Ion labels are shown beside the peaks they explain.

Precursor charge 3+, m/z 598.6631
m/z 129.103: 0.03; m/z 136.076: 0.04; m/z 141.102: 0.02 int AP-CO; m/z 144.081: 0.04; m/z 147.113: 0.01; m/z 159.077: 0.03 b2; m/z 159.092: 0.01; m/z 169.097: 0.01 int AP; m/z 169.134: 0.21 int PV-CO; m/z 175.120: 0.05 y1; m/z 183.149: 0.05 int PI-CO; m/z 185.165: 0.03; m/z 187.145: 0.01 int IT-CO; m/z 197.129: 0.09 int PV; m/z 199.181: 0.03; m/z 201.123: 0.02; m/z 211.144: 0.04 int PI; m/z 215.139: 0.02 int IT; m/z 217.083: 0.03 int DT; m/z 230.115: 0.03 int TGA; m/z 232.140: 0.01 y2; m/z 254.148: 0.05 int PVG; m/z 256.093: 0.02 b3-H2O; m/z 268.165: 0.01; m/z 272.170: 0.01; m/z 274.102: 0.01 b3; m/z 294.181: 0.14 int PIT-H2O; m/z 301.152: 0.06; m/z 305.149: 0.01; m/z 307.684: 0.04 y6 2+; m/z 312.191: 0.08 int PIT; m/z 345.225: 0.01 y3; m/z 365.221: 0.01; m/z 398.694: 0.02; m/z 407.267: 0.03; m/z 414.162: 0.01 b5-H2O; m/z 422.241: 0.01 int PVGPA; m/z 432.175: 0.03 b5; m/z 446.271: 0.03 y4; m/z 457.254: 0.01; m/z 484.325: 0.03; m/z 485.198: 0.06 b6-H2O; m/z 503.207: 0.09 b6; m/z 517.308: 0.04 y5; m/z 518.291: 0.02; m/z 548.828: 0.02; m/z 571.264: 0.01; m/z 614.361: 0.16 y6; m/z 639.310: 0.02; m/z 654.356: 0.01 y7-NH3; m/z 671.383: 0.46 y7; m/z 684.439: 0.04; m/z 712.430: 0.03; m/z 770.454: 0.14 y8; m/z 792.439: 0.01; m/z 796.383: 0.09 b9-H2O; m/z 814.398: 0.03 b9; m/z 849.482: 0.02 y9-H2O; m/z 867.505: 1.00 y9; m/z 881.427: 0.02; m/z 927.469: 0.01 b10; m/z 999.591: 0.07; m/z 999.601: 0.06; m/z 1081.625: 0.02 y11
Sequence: ASDTGAPITIPVGPATLGR
Probability correct: 0.99
PTMs: none
Molecular formula: C78H132N22O26
Source protein: ATP synthase subunit beta (SMACR_04164, A0A8S8ZKG8)
Location: 114-132
Residues the ladder does not order: A1-S2, T4-G5, P7-I8

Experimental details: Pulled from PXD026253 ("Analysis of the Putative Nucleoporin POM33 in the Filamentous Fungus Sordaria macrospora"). The sample was taken from Sordaria macrospora. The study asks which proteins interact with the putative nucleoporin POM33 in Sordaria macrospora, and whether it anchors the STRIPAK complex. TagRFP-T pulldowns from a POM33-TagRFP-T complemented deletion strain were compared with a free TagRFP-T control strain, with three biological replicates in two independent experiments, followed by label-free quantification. Sample details: material: mycelium; medium: biomalt maize medium (BMM), liquid; time: 3 days growth; extract: anti-TagRFP-T pulldown, in-gel tryptic digest. Digested with trypsin. Note that the instrument was Q Exactive HF. Processing: isotope clusters collapsed and converted to charge 1; other peaks left as measured.